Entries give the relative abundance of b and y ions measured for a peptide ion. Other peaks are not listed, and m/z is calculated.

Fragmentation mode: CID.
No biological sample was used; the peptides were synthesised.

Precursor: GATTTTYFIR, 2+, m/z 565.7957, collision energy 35
175.119|19.0 (y1)
230.114|12.0 (b3)
288.203|25.0 (y2)
331.161|14.0 (b4)
350.195|2.0 (y5^2+)
400.719|5.0 (y6^2+)
432.209|25.0 (b5)
435.271|56.0 (y3)
451.243|16.0 (y7^2+)
501.766|80.0 (y8^2+)
533.257|29.0 (b6)
537.285|54.0 (y9^2+)
598.335|70.0 (y4)
696.320|23.0 (b7)
699.382|100.0 (y5)
800.430|79.0 (y6)
843.388|15.0 (b8)
901.478|42.0 (y7)
956.472|27.0 (b9)
1002.525|7.0 (y8)

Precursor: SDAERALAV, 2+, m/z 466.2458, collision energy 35
189.123|38.0 (y2)
203.066|9.0 (b2)
274.103|3.0 (b3)
302.207|3.0 (y3)
365.216|7.0 (y7^2+)
372.188|8.0 (b7^2+)
373.245|4.0 (y4)
403.146|3.0 (b4)
407.706|100.0 (b8^2+)
529.346|7.0 (y5)
559.247|6.0 (b5)
630.284|12.0 (b6)
658.388|7.0 (y6)
729.425|20.0 (y7)
743.368|88.0 (b7)
814.405|61.0 (b8)

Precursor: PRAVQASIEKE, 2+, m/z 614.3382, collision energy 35
254.161|2.0 (b2)
276.155|13.0 (y2)
276.666|2.0 (b5^2+)
325.198|2.0 (b3)
355.701|4.0 (b7^2+)
405.198|7.0 (y3)
424.267|6.0 (b4)
476.764|7.0 (b9^2+)
518.282|4.0 (y4)
540.812|26.0 (b10^2+)
552.325|9.0 (b5)
565.812|8.0 (y10^2+)
605.314|40.0 (y5)
623.362|9.0 (b6)
676.351|4.0 (y6)
710.394|10.0 (b7)
804.410|2.0 (y7)
823.478|54.0 (b8)
952.521|100.0 (b9)
974.515|3.0 (y9)
1080.616|2.0 (b10)

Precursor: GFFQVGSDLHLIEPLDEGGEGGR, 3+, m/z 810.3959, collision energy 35
289.162|2.0 (y3)
352.166|5.0 (b3)
418.204|1.0 (y4)
475.226|5.0 (y5)
480.224|3.0 (b4)
493.731|34.0 (y10^2+)
532.247|21.0 (y6)
544.762|2.0 (b10^2+)
558.252|14.0 (y11^2+)
579.293|25.0 (b5)
601.304|7.0 (b11^2+)
636.314|4.0 (b6)
657.846|25.0 (b12^2+)
661.290|13.0 (y7)
722.367|43.0 (b13^2+)
723.346|13.0 (b7)
739.865|7.0 (y14^2+)
770.893|5.0 (b14^2+)
776.317|24.0 (y8)
796.407|8.0 (y15^2+)
827.435|7.0 (b15^2+)
838.373|2.0 (b8)
853.921|4.0 (y16^2+)
884.949|3.0 (b16^2+)
889.401|3.0 (y9)
897.437|9.0 (y17^2+)
925.948|100.0 (y18^2+)
949.470|14.0 (b17^2+)
951.457|3.0 (b9)
975.482|30.0 (y19^2+)
977.981|2.0 (b18^2+)
986.454|55.0 (y10)
1006.492|1.0 (b19^2+)
1039.511|12.0 (y20^2+)
1071.013|5.0 (b20^2+)
1099.524|3.0 (b21^2+)
1113.045|10.0 (y21^2+)
1115.496|29.0 (y11)
1128.034|3.0 (b22^2+)
1201.600|5.0 (b11)
1314.684|14.0 (b12)
1443.727|22.0 (b13)

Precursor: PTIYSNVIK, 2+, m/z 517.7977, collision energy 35
147.113|1.0 (y1)
199.108|20.0 (b2)
260.197|4.0 (y2)
312.192|6.0 (b3)
359.265|2.0 (y3)
418.747|2.0 (y7^2+)
473.308|5.0 (y4)
475.255|6.0 (b4)
560.340|21.0 (y5)
676.330|2.0 (b6)
723.404|76.0 (y6)
775.398|7.0 (b7)
836.488|100.0 (y7)
888.483|6.0 (b8)
937.535|32.0 (y8)